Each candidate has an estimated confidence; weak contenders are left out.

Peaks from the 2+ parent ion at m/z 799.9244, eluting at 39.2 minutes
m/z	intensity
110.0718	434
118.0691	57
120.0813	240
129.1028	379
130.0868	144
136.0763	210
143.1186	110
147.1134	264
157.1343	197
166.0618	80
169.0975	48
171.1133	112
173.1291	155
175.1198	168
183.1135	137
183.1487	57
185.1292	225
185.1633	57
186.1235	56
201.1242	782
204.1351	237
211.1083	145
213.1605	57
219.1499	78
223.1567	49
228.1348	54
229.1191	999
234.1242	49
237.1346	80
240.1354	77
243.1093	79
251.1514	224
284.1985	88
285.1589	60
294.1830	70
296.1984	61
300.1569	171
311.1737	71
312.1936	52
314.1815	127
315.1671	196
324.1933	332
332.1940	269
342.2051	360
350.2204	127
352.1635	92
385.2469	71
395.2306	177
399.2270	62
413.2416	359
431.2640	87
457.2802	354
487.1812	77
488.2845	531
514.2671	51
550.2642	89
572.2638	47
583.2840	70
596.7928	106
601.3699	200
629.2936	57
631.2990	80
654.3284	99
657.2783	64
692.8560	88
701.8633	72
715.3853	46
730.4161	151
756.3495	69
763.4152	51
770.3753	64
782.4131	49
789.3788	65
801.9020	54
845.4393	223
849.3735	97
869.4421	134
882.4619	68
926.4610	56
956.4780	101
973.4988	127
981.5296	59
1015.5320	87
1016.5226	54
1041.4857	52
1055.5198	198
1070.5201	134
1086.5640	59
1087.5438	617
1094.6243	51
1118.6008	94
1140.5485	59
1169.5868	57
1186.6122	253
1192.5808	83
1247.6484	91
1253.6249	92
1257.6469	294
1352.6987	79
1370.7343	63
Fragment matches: y1 (147.11), y2 (204.14), y3 (332.19), y4 (431.26), y5 (488.28), y6 (601.37), y7 (730.42), y8 (845.44), y9 (973.50), y10 (1087.54), y11 (1186.61), y12 (1257.65), y13 (1370.73), b2 (229.12), b3 (342.21), b4 (413.24), b8 (869.44), y1-H2O (129.10), y1-NH3 (130.09), y2-H2O (186.12), y3-H2O (314.18), y3-NH3 (315.17), y9-NH3 (956.48), y10-NH3 (1070.52), y11-NH3 (1169.59), b2-H2O (211.11), b3-H2O (324.19), b4-H2O (395.23), a2 (201.12), a4 (385.25), int AV-CO (143.12), int IA-CO (157.13), int AV (171.11), int IA (185.13), int VI (213.16), int VQ (228.13), int NQ (243.11), int VIA (284.20), int AVN (285.16), int ELG (300.16), int ELGV (399.23), int NQDE (487.18)
Match: EVIAVNQDELGVQGK 99%
PTMs: none
Elemental formula: C68H115N19O25
Monoisotopic mass: 1597.8312 Da
Error: +1.9 ppm
Bonds covered: 13 of 14
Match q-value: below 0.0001
Order not fixed by the main ion series: E1-V2

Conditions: Digestion enzyme: trypsin. Spectra were acquired by HCD fragmentation.